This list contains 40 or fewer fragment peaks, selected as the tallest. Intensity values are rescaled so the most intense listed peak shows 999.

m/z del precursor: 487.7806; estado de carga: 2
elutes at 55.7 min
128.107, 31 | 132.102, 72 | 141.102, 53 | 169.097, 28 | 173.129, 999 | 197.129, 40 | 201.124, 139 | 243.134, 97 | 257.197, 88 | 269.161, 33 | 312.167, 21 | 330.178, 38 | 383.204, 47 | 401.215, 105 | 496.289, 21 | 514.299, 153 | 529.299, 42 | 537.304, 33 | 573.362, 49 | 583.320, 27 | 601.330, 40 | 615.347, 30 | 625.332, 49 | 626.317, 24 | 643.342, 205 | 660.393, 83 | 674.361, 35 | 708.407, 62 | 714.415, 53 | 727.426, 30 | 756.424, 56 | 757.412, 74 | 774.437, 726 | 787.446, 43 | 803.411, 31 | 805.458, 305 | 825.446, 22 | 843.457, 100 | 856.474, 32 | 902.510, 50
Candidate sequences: {"TVNSKALEI": "high"}
Elemental formula: C42H75N11O15; Precursor mass error: +2.3 ppm; Cleavages seen: 6 of 8; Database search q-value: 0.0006; Source protein: Guanylate-binding protein 4 (GBP4, Q96PP9); Position in protein: 37-45; Neutral mass: 973.547 Da
Fragment assignments:
- 132.102: y1
- 173.129: a2
- 201.124: b2
- 243.134: y2-H2O
- 312.167: internal NSK-H2O
- 330.178: internal NSK
- 401.215: internal NSKA
- 573.362: y5
- 583.320: b6-H2O
- 601.330: b6
- 660.393: y6
- 714.415: b7
- 756.424: y7-H2O
- 757.412: y7-NH3
- 774.437: y7
- 825.446: b8-H2O
- 843.457: b8
- 856.474: y8-NH3

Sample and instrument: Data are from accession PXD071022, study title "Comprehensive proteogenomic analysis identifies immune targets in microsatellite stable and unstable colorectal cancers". This one is from Homo sapiens. Sample details: material: primary tumor tissue (colon); clinical group: gastrointestinal stromal tumor; extract: HLA class I peptides (W6/32 immunoprecipitation). Protease digestion: not performed. Mass spectrometer used: Orbitrap Ascend.